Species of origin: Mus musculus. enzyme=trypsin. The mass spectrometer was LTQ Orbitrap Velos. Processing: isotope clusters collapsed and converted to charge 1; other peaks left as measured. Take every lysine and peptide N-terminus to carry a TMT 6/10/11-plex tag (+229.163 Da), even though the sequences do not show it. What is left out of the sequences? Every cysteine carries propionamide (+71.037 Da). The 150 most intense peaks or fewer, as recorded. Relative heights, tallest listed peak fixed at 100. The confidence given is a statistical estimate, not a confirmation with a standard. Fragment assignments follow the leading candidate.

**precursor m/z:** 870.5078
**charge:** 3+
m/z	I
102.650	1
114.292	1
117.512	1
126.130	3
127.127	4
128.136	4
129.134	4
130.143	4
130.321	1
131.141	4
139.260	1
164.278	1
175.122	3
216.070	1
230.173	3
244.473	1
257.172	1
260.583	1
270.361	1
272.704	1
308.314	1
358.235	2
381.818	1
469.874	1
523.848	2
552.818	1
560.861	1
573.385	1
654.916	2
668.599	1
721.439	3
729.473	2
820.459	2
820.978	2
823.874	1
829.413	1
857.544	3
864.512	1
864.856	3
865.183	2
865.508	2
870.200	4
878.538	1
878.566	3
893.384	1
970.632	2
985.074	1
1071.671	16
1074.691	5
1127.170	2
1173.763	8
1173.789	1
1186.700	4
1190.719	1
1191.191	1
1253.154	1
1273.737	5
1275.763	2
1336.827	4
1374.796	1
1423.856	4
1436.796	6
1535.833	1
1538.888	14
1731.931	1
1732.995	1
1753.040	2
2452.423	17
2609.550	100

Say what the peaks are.
y1 175.12; y7 729.47; y8 857.54; y9 970.63; y10 1071.67; y11 1186.70; y12 1273.74; y13 1436.80; b1 358.24; b3 878.57; b5 1074.69; b6 1173.76; b7 1336.83; b8 1423.86; b9 1538.89; b10 2+ 820.46; b11 1753.04; prec-H2O 3+ 864.51; prec-NH3 3+ 864.86; prec 2609.55; tag ion 230.17; tag reporter 126.13; tag reporter 127.13; tag reporter 128.14; tag reporter 129.13; tag reporter 130.14; tag reporter 131.14; prec-NH3 3+ isotope 865.18

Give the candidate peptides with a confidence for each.
QYKPVVYSN[+0.9840]TIQSLAAIVR [0.99]

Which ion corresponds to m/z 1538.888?
m/z 1538.888 is b9: the first 9 residues (QYKPVVYSN), charge 1+.